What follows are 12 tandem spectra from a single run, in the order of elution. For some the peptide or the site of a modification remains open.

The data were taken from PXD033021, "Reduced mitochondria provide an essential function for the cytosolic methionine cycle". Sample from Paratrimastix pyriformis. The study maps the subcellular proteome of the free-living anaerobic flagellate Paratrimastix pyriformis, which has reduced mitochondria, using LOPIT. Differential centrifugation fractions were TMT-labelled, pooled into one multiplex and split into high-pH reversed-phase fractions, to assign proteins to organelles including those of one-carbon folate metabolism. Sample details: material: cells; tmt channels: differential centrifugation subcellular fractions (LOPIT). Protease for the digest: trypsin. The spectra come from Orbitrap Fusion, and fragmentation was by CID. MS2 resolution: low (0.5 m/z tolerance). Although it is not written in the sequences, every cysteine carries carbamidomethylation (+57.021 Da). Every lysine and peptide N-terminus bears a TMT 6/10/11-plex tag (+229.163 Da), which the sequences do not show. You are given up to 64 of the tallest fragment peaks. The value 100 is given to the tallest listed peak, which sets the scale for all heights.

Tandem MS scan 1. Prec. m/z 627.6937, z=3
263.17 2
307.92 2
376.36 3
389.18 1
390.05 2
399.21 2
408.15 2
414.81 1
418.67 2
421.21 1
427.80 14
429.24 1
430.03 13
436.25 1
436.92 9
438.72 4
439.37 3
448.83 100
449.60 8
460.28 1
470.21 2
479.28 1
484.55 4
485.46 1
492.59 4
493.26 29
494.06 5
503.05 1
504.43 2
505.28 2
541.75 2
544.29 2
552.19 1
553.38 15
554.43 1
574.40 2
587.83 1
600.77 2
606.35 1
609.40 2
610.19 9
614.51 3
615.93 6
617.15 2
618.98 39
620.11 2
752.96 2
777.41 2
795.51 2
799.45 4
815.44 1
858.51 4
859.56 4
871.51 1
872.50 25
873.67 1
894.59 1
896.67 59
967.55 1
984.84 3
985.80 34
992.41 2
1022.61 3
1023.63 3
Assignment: ALAENSGLPPIETLAR
Confidence in the match: fairly high, 90%
Chemical formula: C80[13C]4H142N21[15N]O26
Intensity explained: 58%
Species: Paratrimastix pyriformis
Observed mass: 1880.059 Da
Marked peaks: [(436.92, "b7(2+)"), (448.83, "y8(2+)"), (484.55, "b8-H2O(2+)"), (493.26, "b8(2+)"), (614.51, "b4"), (752.96, "b13-H2O(2+)"), (799.45, "y7"), (872.50, "b7"), (873.67, "b7 13C"), (896.67, "y8"), (985.80, "b8")]

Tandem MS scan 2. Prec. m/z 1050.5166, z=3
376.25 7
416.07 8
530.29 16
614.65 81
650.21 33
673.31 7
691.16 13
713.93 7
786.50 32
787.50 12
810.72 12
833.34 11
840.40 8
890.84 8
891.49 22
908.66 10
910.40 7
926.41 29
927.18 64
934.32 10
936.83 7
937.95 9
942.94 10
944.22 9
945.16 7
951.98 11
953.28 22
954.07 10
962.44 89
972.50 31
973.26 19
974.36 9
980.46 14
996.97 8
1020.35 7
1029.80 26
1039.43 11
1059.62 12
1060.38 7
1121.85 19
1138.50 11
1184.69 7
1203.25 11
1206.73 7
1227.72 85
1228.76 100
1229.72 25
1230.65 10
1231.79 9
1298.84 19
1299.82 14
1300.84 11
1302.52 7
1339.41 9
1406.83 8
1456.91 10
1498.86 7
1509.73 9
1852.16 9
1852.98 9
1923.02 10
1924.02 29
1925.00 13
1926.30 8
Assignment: DNLTLWTSDMTTDGAAPAPQ[+0.9840]AAGEEK
Confidence in the match: fairly high, 95%
Chemical formula: C129[13C]8H215N31[15N]2O49S
Intensity explained: 47%
Species: Paratrimastix pyriformis
Observed mass: 3148.528 Da
Marked peaks: [(376.25, "y1"), (530.29, "y8(2+)"), (614.65, "y10(2+)"), (650.21, "y11(2+)"), (713.93, "y13(2+)"), (786.50, "b5"), (787.50, "b5 13C"), (833.34, "y6"), (890.84, "b14(2+)"), (926.41, "b15(2+)"), (937.95, "y17(2+)"), (953.28, "b16-H2O(2+)"), (962.44, "y7"), (972.50, "b6"), (1039.43, "y19(2+)"), (1059.62, "y8"), (1227.72, "y10"), (1298.84, "y11"), (1299.82, "y11 13C"), (1406.83, "b10"), (1923.02, "b16")]

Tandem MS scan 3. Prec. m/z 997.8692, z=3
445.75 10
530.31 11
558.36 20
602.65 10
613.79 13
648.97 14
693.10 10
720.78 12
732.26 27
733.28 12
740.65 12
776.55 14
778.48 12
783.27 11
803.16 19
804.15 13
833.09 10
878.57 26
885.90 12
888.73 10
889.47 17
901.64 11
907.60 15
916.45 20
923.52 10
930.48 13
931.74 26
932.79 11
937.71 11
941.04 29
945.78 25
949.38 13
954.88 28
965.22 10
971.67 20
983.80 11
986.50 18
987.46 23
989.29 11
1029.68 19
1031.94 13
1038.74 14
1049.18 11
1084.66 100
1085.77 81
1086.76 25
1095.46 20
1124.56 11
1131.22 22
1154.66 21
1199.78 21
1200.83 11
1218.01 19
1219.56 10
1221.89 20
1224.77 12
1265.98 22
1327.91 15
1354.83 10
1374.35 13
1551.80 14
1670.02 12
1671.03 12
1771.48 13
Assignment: SQLPQFVGIQLNDTHPALASPELMR
Confidence in the match: high, 99%
Chemical formula: C130[13C]4H216N35[15N]O39S
Intensity explained: 48%
Species: Paratrimastix pyriformis
Observed mass: 2990.586 Da
Marked peaks: [(530.31, "y4-H2O or a3"), (558.36, "b3"), (732.26, "y6"), (733.28, "y6 13C"), (776.55, "y14(2+)"), (833.09, "y15(2+)"), (916.45, "y8"), (930.48, "b6"), (954.88, "b15(2+)"), (987.46, "y9"), (1029.68, "b7"), (1031.94, "y19(2+)"), (1038.74, "b17(2+)"), (1084.66, "y10"), (1085.77, "y10 13C"), (1095.46, "b18(2+)"), (1199.78, "b9"), (1200.83, "b9 13C"), (1218.01, "y22(2+)"), (1221.89, "y11"), (1327.91, "b10"), (1551.80, "y14"), (1670.02, "b13"), (1671.03, "b13 13C")]

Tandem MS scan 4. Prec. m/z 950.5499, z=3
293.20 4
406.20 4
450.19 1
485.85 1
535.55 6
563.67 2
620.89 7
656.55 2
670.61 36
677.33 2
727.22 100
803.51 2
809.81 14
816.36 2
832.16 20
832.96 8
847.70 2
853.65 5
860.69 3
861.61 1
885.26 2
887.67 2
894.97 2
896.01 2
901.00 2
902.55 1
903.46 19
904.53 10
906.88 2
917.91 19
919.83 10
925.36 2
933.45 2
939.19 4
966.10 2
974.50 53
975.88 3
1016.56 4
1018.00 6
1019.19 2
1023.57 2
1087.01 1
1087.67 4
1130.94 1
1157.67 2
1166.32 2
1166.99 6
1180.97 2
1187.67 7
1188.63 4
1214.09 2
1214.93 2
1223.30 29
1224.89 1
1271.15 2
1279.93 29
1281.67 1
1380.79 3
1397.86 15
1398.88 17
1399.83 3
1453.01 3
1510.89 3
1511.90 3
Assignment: KAQLAVGNVLPIGNLPEGTIICN
Confidence in the match: high, 99%
Chemical formula: C121[13C]8H219N31[15N]2O36S
Intensity explained: 64%
Species: Paratrimastix pyriformis
Observed mass: 2848.628 Da
Marked peaks: [(293.20, "y2"), (406.20, "y3"), (535.55, "b6(2+)"), (620.89, "b8(2+)"), (670.61, "b9(2+)"), (727.22, "b10(2+)"), (832.16, "b12(2+)"), (853.65, "y16-H2O(2+)"), (860.69, "b13(2+)"), (903.46, "y8"), (904.53, "y8 13C"), (917.91, "b14(2+)"), (974.50, "b15(2+)"), (1016.56, "y9"), (1023.57, "y20-H2O(2+)"), (1187.67, "y11"), (1188.63, "y11 13C"), (1380.79, "y13-NH3"), (1397.86, "y13"), (1453.01, "b10"), (1510.89, "y14"), (1511.90, "y14 13C")]

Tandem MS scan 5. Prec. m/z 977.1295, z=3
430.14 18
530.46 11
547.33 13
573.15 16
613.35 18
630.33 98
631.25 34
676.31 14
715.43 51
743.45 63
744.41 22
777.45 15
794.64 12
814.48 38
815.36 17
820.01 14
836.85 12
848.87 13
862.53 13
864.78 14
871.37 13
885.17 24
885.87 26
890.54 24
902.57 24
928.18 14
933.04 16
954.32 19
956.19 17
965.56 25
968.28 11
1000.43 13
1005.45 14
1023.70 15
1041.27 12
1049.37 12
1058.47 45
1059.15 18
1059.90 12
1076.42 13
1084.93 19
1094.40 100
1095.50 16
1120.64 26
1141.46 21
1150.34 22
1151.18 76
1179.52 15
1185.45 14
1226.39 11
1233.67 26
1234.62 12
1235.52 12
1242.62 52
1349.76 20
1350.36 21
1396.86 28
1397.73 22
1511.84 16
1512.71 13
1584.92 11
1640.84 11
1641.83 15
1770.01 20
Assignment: ELGFTLDDLYDQ[+0.9840]ECDAALGNGGLGR
Confidence in the match: fairly high, 90%
Chemical formula: C122[13C]4H194N31[15N]O46S
Intensity explained: 51%
Species: Paratrimastix pyriformis
Observed mass: 2928.367 Da
Marked peaks: [(613.35, "y7-NH3"), (630.33, "y7"), (631.25, "y7 13C"), (676.31, "b4"), (743.45, "y8"), (744.41, "y8 13C"), (777.45, "b5"), (814.48, "y9"), (815.36, "y9 13C"), (848.87, "y16(2+)"), (862.53, "a6"), (890.54, "b6"), (965.56, "b14(2+)"), (1000.43, "y11"), (1005.45, "b7"), (1058.47, "b16(2+)"), (1094.40, "b17(2+)"), (1120.64, "b8"), (1179.52, "b19(2+)"), (1233.67, "b9"), (1234.62, "b9 13C"), (1349.76, "b23(2+)"), (1396.86, "b10"), (1397.73, "b10 13C"), (1511.84, "b11"), (1512.71, "b11 13C"), (1640.84, "b12")]

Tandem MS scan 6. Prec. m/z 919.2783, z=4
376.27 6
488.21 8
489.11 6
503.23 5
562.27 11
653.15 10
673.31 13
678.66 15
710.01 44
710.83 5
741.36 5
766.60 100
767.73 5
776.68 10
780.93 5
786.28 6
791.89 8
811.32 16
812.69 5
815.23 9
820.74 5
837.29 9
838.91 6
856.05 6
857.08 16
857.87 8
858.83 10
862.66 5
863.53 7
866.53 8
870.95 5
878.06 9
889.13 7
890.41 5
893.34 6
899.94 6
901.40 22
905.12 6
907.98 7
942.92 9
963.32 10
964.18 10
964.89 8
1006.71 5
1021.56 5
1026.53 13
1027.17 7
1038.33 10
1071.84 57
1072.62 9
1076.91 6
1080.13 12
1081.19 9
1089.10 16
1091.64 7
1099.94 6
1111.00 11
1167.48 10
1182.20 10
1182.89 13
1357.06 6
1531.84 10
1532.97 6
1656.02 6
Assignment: WQLVHLEGLLLPPTGPAPAPAATQQALGQSLLR selected as M+1
Confidence in the match: fairly high, 90%
Chemical formula: C166[13C]4H275N44[15N]O45
Intensity explained: 46%
Species: Paratrimastix pyriformis
Observed mass: 3673.084 Da (M+1 peak)
Marked peaks: [(488.21, "y4"), (653.15, "b9(2+)"), (673.31, "y6"), (710.01, "b10(2+)"), (766.60, "b11(2+)"), (786.28, "y7"), (811.32, "y16(2+)"), (815.23, "b12(2+)"), (863.53, "b13(2+)"), (893.34, "b5"), (942.92, "b15(2+)"), (1006.71, "b6"), (1026.53, "b17(2+)"), (1071.84, "y22(2+)"), (1111.00, "b19(2+)"), (1531.84, "b11"), (1532.97, "b11 13C")]

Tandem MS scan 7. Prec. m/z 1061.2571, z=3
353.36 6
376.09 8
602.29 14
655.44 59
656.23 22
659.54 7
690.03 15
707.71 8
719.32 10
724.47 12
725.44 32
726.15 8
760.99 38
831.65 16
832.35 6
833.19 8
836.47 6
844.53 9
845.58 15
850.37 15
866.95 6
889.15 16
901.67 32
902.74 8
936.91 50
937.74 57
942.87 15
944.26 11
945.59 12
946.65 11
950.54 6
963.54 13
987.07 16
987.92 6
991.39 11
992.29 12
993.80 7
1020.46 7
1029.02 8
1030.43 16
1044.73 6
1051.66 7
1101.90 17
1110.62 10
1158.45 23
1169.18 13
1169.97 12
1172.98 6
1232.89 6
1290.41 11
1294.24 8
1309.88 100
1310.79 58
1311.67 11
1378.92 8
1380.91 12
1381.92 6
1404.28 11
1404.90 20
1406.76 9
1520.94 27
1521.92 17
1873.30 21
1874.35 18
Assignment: LIGDNNLYFVAAPALAPPEVAVDPQ[+0.9840]K
Confidence in the match: fairly high, 90%
Chemical formula: C142[13C]8H235N31[15N]2O42
Intensity explained: 49%
Species: Paratrimastix pyriformis
Observed mass: 3180.749 Da
Marked peaks: [(602.29, "y3"), (655.44, "y10(2+)"), (724.47, "b5-H2O"), (725.44, "b5-NH3 or b11(2+)"), (760.99, "b12(2+)"), (831.65, "y14(2+)"), (866.95, "y15(2+)"), (901.67, "b15(2+)"), (936.91, "b16(2+)"), (1309.88, "y10"), (1310.79, "y10 13C"), (1378.92, "b10"), (1380.91, "y11"), (1381.92, "y11 13C"), (1520.94, "b12"), (1521.92, "b12 13C"), (1873.30, "b16"), (1874.35, "b16 13C")]

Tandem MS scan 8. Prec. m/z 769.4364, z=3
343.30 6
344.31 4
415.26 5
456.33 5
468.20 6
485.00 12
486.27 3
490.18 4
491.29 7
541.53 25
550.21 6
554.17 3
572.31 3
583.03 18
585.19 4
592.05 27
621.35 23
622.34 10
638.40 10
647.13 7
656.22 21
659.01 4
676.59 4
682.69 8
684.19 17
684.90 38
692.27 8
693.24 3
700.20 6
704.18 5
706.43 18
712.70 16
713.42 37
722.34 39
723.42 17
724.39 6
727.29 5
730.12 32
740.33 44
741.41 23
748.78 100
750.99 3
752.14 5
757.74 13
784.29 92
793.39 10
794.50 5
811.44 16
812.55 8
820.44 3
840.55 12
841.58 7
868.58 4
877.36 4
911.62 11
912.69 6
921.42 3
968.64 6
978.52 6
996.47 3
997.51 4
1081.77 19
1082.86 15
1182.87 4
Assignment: VALDIVAGLTQGGAAPAPAAAAAT
Confidence in the match: fairly high, 90%
Chemical formula: C99[13C]4H173N26[15N]O32
Intensity explained: 52%
Species: Paratrimastix pyriformis
Observed mass: 2305.287 Da
Marked peaks: [(485.00, "b8(2+)"), (541.53, "b9(2+)"), (572.31, "y7"), (592.05, "b10(2+)"), (684.90, "b12(2+)"), (740.33, "y9"), (748.78, "b14(2+)"), (784.29, "b15(2+)"), (793.39, "y10-H2O"), (794.50, "y10-H2O 13C"), (811.44, "y10"), (812.55, "y10 13C"), (840.55, "b6"), (841.58, "b6 13C"), (911.62, "b7"), (912.69, "b7 13C"), (968.64, "b8"), (996.47, "y13"), (1081.77, "b9"), (1082.86, "b9 13C"), (1182.87, "b10")]

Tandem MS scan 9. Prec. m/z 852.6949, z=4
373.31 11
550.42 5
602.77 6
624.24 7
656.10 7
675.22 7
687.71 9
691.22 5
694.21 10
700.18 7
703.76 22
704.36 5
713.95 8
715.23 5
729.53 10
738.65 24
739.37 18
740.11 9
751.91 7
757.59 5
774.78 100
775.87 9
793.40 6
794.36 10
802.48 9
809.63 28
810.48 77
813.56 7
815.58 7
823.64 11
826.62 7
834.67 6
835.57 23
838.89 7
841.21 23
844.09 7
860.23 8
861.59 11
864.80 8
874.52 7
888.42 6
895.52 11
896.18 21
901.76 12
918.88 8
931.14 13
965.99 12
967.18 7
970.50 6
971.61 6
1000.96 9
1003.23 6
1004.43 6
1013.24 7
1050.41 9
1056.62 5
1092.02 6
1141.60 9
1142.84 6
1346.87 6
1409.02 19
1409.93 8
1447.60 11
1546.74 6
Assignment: YWMDPAPEDAAAAAPAAAPAVVAAAEQ[+0.9840]VVVVR
Confidence in the match: medium, 75%
Observed mass: 3406.750 Da
Marked peaks: [(373.31, "y3"), (774.78, "b12(2+)"), (802.48, "y17-H2O(2+)"), (860.23, "y18(2+)"), (895.52, "y19(2+)"), (931.14, "y20(2+)"), (971.61, "y9"), (1000.96, "b18(2+)"), (1141.60, "y11"), (1409.02, "y14"), (1409.93, "y14 13C")]

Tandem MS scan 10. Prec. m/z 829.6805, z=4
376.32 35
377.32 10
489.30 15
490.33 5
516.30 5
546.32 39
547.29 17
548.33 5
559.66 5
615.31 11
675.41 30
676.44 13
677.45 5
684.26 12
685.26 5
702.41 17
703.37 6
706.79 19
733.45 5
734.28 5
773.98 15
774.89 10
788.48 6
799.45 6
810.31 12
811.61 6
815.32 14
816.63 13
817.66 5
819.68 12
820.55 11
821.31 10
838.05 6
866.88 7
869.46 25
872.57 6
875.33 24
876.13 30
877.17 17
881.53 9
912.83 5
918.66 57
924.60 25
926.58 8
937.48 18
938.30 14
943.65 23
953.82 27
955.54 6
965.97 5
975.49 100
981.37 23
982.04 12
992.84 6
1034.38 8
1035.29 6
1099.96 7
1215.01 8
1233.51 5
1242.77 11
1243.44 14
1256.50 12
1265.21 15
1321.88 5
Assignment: SGAAVSMPGMMDTVLNLGLNDTTIEGLK plus a sodium ion in place of a proton (+21.982 Da), site not determined
Confidence in the match: fairly high, 90%
Species: Paratrimastix pyriformis
Observed mass: 3314.693 Da
Marked peaks: [(376.32, "y1"), (377.32, "y1 13C"), (489.30, "y2"), (490.33, "y2 13C"), (516.30, "b4"), (546.32, "y3"), (547.29, "y3 13C"), (615.31, "b5"), (675.41, "y4"), (676.44, "y4 13C"), (702.41, "b6"), (703.37, "b6 13C"), (773.98, "b14-H2O(2+)"), (788.48, "y5"), (815.32, "b7-H2O"), (872.57, "y6-NH3"), (876.13, "y14(2+)"), (981.37, "b18(2+)")]

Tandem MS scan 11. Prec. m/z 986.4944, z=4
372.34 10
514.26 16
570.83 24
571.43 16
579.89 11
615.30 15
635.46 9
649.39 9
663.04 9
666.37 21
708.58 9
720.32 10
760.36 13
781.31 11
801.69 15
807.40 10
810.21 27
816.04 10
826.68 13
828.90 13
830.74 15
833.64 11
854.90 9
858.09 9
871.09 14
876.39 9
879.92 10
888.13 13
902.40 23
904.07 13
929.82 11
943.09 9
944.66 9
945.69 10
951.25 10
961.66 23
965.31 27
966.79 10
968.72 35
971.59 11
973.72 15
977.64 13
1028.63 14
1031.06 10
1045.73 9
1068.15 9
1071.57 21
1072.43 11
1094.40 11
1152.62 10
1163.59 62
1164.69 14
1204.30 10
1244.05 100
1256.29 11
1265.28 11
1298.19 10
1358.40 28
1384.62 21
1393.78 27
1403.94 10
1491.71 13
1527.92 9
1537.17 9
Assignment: not identified
Observed mass: 3941.948 Da

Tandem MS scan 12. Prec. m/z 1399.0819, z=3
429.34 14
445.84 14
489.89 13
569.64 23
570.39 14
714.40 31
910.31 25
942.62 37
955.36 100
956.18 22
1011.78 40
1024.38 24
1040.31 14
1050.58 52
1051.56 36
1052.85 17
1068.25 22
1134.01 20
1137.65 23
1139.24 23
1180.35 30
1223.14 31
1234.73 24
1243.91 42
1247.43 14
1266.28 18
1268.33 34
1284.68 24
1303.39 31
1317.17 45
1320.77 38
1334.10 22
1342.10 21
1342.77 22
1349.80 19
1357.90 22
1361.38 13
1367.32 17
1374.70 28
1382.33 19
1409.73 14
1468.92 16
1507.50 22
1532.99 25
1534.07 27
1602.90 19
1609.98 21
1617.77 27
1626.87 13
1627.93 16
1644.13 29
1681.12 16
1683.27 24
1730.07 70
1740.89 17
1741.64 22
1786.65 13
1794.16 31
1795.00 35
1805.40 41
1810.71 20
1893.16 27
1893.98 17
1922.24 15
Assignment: RQPPSDIDATLSGILDLAPECTEELLTSIDQPLK selected as M+1
Confidence in the match: fairly high, 90%
Chemical formula: C177[13C]8H307N43[15N]2O62S
Intensity explained: 31%
Species: Paratrimastix pyriformis
Observed mass: 4194.224 Da (M+1 peak)
Marked peaks: [(714.40, "y4"), (942.62, "y6"), (955.36, "b16(2+)"), (1011.78, "b17(2+)"), (1243.91, "y9"), (1342.77, "y22(2+)"), (1468.92, "y11-NH3"), (1532.99, "b26(2+)"), (1617.77, "b28-H2O(2+)"), (1626.87, "b28(2+)"), (1681.12, "b14"), (1683.27, "b29(2+)"), (1740.89, "b30(2+)"), (1794.16, "b15"), (1795.00, "b15 13C"), (1805.40, "b31(2+)")]